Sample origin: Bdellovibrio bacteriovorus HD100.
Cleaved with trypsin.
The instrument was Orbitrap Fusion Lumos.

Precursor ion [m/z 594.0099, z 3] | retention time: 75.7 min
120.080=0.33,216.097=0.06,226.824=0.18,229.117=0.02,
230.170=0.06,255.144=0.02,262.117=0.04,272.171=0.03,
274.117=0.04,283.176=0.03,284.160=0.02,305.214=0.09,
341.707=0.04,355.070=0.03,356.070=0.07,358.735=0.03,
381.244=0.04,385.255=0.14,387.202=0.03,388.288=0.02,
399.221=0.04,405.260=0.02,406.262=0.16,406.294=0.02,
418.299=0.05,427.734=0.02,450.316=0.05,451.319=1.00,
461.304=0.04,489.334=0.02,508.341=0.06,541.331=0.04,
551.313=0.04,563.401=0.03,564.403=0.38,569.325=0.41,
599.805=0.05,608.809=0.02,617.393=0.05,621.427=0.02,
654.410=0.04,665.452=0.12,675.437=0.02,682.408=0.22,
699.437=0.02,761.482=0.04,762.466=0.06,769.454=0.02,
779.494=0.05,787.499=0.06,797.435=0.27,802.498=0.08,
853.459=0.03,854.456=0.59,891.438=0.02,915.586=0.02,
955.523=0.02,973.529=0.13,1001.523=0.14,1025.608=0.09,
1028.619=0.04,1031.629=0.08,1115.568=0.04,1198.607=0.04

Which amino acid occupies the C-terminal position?
That is lysine (K).

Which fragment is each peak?
| m/z | ion |
|---|---|
| 451.319 | y1 +K(+304.21) |
| 564.403 | y2 +I |
| 665.452 | y3 +T |
| 779.494 | y4 +N |
| 406.262 | b1 +(+304.21)-T |
| 569.325 | b2 +Y |
| 682.408 | b3 +L |
| 797.435 | b4 +D |
| 854.456 | b5 +G |
| 1001.523 | b6 +F |
| 1115.568 | b7 +N |
| 761.482 | y4-H2O |
| 762.466 | y4-NH3 |
| 381.244 | y4-H2O^2+ |
| 551.313 | b2-H2O |
| 1198.607 | b8-H2O |
| 541.331 | a2 |
| 654.410 | a3 |
| 973.529 | a6 |
| 216.097 | internal-NT |
| 229.117 | internal-LD |
| 262.117 | internal-FN |
| 120.080 | Imm-F |
| 305.214 | intact tag |

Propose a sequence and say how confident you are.
(+304.21)-TYLDGFNTIK(+304.21) (prob. 99%)
Looks chimeric with: (+304.21)-ILGVDLPR, 2+, precursor 593.88. Ions: y2 272.171, y3 385.255, y7 769.454, b5 802.498, b6 915.586